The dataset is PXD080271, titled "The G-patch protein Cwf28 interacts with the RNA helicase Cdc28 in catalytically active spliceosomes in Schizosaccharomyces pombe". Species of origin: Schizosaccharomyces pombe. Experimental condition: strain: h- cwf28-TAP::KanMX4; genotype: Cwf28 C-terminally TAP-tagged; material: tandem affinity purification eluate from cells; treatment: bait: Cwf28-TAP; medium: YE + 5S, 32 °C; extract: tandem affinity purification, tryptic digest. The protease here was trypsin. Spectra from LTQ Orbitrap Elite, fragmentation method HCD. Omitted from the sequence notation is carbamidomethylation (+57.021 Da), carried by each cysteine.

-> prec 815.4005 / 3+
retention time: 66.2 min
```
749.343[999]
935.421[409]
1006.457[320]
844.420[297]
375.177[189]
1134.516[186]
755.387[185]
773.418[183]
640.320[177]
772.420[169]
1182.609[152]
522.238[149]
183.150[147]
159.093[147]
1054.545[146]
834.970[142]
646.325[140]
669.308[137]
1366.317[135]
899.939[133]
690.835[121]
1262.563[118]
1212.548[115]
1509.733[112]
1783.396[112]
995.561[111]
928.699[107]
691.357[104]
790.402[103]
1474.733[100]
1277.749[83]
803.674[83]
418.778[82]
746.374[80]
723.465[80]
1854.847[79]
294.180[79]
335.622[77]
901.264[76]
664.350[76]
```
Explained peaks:
ion	m/z
y7	749.343
y7^2	375.177
y8 +W	935.421
y9 +A	1006.457
y10 +Q	1134.516
y11 +Q	1262.563
y16^2	899.939
b6	646.325
b8 +PT	844.420
b10 +PI	1054.545
b11 +Q	1182.609
W immonium	159.093
Peptide candidates:
1) QLGFEAPTPIQQQAWPMAMSGR - 90%
Mods: none; Error: +0.8 ppm; Explained intensity: 50%; Backbone bonds with an ion: 8 of 21; Precursor neutral mass: 2443.180 Da